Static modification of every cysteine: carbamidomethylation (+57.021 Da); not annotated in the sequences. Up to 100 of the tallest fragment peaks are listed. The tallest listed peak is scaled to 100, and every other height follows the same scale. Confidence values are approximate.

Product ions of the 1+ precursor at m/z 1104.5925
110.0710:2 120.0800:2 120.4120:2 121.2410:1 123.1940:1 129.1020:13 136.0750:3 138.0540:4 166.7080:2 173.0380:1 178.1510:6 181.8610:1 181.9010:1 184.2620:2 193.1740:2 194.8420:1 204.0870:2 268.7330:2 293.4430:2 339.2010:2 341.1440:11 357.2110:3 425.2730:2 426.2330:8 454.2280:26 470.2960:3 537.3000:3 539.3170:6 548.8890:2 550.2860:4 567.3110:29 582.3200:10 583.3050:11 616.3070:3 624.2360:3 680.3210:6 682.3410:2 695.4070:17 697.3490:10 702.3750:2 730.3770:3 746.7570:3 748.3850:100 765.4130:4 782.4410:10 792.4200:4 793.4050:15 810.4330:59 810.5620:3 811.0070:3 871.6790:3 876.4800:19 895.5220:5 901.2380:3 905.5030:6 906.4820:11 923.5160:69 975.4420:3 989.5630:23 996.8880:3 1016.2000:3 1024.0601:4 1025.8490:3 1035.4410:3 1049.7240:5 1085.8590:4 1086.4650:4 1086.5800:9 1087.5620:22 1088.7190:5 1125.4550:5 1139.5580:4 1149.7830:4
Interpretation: DLKPENILY (prob. 0.50); DLKPENLLY (prob. 0.50)
Precursor neutral mass: 1103.585 Da
Explained peaks for the first candidate:
  748.3850 y6
  876.4800 y7
  989.5630 y8
  357.2110 b3
  583.3050 b5
  697.3490 b6
  810.4330 b7
  923.5160 b8
  730.3770 y6-18
  680.3210 b6-17
  792.4200 b7-18
  793.4050 b7-17
  905.5030 b8-18
  906.4820 b8-17
  782.4410 a7
  895.5220 a8
  1086.5800 parent-18
  1087.5620 parent-17
  341.1440 int(PEN)
  454.2280 int(PENI)
  567.3110 int(PENIL)
  136.0750 immonium Y

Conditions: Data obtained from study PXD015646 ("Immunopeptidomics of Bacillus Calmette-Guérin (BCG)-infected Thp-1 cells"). Sample conditions: organism: Homo sapiens infected with Mycobacterium bovis BCG; strain: THP-1; material: macrophage-like cells (PMA-differentiated); treatment: infection with BCG-GFP; extract: HLA class I-bound peptides (W6/32 immunoprecipitation); fraction: pooled even HPLC fractions. A protease was not used on the sample before the peptides were measured. MS instrument: Orbitrap Fusion Lumos.